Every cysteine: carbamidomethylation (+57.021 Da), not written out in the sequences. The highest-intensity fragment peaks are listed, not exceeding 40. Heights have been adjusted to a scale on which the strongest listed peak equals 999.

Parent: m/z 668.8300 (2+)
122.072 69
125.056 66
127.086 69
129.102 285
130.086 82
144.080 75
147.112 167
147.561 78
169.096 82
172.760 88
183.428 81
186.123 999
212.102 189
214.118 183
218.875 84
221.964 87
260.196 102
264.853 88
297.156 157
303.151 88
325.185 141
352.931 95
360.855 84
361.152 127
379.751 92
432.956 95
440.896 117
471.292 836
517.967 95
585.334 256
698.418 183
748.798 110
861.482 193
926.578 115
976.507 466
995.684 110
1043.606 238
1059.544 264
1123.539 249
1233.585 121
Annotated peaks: y1 +K (147.112), y2 +I (260.196), y4 +PN (471.292), y5 +N (585.334), y6 +L (698.418), y7 +Y (861.482), y8 +D (976.507), y9 +M[Oxidation] (1123.539), b2 +NV (214.118), b3 +M[Oxidation] (361.152), y1-H2O (129.102), y1-NH3 (130.086), y9-CH4SO (1059.544), b3-CH4SO (297.156), a2 (186.123), NP internal (212.102), LNP internal (325.185)
Best match: NVM[Oxidation]DYLNPNIK
P(correct): 0.99
Other candidates: -
Chemical formula: C58H93N15O19S; Backbone bonds with an ion: 8 of 10; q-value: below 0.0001; Protein match: Alpha-glycosyltransferase-like protein Glycosyltransferase family 4 (Fjoh_0338, A5FN53); Residues: 241-251; Stretches of unproven order: N1-V2, P8-N9

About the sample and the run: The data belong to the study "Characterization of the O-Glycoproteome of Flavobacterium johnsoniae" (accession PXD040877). This one is from Flavobacterium johnsoniae UW101. Conditions of this sample: strain: UW101; extract: SDS-PAGE gel bands, trypsin digest. Digestion of the proteins employed trypsin. Tandem mass spectra were obtained on Orbitrap Fusion Lumos.